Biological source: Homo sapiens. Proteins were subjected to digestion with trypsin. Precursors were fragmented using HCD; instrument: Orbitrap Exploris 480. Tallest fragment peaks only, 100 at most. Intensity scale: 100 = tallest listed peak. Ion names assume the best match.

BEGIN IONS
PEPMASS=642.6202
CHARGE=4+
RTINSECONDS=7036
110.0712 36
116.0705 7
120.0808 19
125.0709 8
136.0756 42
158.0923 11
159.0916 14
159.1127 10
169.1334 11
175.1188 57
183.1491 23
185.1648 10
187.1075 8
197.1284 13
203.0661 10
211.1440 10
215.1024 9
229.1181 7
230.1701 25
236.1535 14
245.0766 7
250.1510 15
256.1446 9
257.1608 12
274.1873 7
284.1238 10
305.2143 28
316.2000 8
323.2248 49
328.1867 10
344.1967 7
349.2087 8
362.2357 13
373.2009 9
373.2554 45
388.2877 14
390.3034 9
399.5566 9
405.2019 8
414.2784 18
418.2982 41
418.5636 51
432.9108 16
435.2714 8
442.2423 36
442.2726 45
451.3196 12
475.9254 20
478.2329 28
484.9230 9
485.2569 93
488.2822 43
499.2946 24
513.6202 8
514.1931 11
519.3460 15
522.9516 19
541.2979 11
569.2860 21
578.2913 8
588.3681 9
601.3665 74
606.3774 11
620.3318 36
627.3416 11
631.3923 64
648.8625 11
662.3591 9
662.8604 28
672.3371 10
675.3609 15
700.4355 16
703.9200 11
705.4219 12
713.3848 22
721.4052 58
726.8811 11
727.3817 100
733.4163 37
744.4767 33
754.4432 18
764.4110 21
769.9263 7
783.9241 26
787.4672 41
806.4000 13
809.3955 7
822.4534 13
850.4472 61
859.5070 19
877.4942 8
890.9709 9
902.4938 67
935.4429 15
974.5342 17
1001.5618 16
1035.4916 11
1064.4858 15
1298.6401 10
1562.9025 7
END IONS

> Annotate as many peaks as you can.
* 175.1188 = y(1)
* 435.2714 = y(3)
* 631.3923 = y(5)
* 316.2000 = y(5)^2+
* 744.4767 = y(6)
* 859.5070 = y(7)
* 974.5342 = y(8)
* 703.9200 = y(9)^2+
* 754.4432 = y(10)^2+
* 418.2982 = b(1)
* 519.3460 = b(2)
* 606.3774 = b(3)
* 721.4052 = b(4)
* 850.4472 = b(5)
* 158.0923 = y(1)-NH3
* 588.3681 = b(3)-H2O
* 390.3034 = a(1)
* 822.4534 = a(5)
* 344.1967 = internal PVF
* 764.4110 = internal TK(tmtpro)DD
* 120.0808 = immonium F
* 305.2143 = cleaved tag

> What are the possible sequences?
(tmtpro)-ITSDEPLTK(tmtpro)DDIPVFLR
Posterior probability: 0.99
Probable co-eluting peptide: (tmtpro)-SGGGGLMEEMNAMLAR (3+, m/z 643.32): b(5) 620.3318, y(6) 675.3609, b(6) 733.4163, y(7) 806.4000, y(8) 935.4429, y(9) 1064.4858